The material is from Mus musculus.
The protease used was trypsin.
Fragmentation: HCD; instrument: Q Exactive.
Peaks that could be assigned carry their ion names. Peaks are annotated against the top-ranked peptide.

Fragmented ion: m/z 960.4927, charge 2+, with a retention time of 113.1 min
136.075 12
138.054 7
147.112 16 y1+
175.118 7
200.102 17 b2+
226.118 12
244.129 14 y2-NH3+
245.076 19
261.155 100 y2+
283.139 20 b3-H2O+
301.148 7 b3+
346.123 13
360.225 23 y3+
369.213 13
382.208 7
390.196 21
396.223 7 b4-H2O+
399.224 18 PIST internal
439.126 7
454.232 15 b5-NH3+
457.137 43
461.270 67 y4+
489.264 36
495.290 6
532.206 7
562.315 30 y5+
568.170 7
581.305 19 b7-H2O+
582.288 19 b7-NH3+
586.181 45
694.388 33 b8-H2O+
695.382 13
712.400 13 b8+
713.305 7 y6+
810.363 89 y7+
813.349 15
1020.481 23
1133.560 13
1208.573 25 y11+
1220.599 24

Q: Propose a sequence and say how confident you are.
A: QATLGAGLPISTPC[Trioxidation]TTVNK
ID confidence: 90%

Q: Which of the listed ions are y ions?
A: y1, y2, y3, y4, y5, y6, y7 and y11.

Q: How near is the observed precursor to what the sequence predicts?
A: The calculated m/z comes out at 960.4908, for an error of +2.0 ppm.